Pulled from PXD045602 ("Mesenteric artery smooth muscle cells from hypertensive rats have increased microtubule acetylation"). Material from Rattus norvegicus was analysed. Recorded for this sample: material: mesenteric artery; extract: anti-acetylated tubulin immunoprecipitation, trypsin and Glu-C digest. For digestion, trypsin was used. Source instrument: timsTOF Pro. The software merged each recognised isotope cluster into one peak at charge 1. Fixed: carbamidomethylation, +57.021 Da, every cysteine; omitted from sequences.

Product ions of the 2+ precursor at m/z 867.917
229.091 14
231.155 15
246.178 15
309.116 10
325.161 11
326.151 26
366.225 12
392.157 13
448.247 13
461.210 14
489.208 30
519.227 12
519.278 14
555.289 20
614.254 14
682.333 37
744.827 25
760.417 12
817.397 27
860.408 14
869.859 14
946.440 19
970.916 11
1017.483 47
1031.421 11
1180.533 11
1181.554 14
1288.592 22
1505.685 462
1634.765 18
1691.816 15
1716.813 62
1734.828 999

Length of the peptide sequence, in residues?
Number of residues: 15.

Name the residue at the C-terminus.
K, lysine.

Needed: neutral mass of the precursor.
M = (m/z − 1.00728) × 2 = 1733.819 Da.

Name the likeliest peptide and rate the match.
TKPNNYATYYADSVK
ID confidence: almost certain, 99%

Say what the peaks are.
246.178 -> y_2; 392.157 -> NNY internal; 448.247 -> y_4; 489.208 -> PNNY internal; 519.278 -> y_5; 555.289 -> b_5; 682.333 -> y_6; 744.827 -> y_13-NH3++; 817.397 -> y_14++; 946.440 -> y_8; 1017.483 -> y_9; 1180.533 -> y_10; 1505.685 -> y_13; 1734.828 -> precursor

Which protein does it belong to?
RCG21094 (rCG_21094, A6KDJ2), residues 71 to 85; it is shared, with other genes numbering 1.

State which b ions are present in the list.
b5.

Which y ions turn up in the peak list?
y2, y4, y5, y6, y8, y9, y10, y13 and y14.